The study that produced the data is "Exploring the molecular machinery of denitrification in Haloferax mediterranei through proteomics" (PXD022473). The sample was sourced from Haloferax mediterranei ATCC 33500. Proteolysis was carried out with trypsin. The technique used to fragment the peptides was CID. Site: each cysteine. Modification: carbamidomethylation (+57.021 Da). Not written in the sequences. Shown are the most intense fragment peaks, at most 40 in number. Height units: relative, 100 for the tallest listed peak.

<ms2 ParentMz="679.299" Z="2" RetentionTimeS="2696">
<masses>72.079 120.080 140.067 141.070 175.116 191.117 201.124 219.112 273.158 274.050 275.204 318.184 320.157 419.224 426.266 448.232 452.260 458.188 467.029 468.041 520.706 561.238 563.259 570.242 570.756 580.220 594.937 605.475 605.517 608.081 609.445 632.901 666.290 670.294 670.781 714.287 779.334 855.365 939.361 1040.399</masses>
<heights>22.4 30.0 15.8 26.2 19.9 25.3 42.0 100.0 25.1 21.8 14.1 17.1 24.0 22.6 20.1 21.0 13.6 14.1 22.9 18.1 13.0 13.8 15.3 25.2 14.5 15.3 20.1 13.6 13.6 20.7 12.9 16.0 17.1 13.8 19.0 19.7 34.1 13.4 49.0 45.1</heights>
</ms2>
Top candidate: FAVTCSEDCLR
Confidence: almost certain, 99%
Elemental formula: C55H88N16O20S2
Calculated mass: 1356.5802 Da
Species: Haloferax mediterranei
Order not fixed by the main ion series: F1-A2, C9-L10
Fragment ions: 72.079 (imm(V)), 120.080 (imm(F)), 175.116 (y1), 191.117 (a2), 201.124 (internal VT), 219.112 (b2), 318.184 (b3), 419.224 (b4), 448.232 (y3), 520.706 (y8++), 561.238 (y9-H2O++), 563.259 (y4), 570.242 (y9++), 666.290 (b6), 670.294 (p-H2O++), 670.781 (p-NH3++), 779.334 (y6), 939.361 (y7), 1040.399 (y8)